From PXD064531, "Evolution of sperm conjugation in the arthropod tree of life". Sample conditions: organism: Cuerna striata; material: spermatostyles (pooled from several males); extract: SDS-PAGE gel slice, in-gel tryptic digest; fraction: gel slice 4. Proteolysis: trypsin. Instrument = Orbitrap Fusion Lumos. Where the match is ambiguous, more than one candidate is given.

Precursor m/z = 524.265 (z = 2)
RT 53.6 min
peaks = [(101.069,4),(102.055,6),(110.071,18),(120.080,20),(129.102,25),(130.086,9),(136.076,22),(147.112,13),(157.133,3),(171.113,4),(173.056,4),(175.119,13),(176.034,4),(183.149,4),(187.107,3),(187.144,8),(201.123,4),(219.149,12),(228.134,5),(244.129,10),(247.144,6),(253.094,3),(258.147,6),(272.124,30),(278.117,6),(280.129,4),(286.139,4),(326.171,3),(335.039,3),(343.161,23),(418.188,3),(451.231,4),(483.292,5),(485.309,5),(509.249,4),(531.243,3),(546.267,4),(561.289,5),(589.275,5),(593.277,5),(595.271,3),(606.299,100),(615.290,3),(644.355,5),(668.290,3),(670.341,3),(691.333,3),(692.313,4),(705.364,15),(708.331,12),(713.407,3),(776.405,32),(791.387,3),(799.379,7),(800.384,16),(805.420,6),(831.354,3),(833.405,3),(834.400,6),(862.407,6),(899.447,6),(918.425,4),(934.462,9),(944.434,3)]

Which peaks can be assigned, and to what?
136.076 imm. Y | 171.113 int(VA) | 173.056 b2 | 175.119 y1 | 228.134 int(GVA) | 244.129 a3 | 272.124 b3 | 343.161 b4 | 509.249 y5 | 589.275 y6-NH3 | 606.299 y6 | 705.364 y7 | 776.405 y8

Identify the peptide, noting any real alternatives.
N(+0.98)GVAVPYGGGR, secure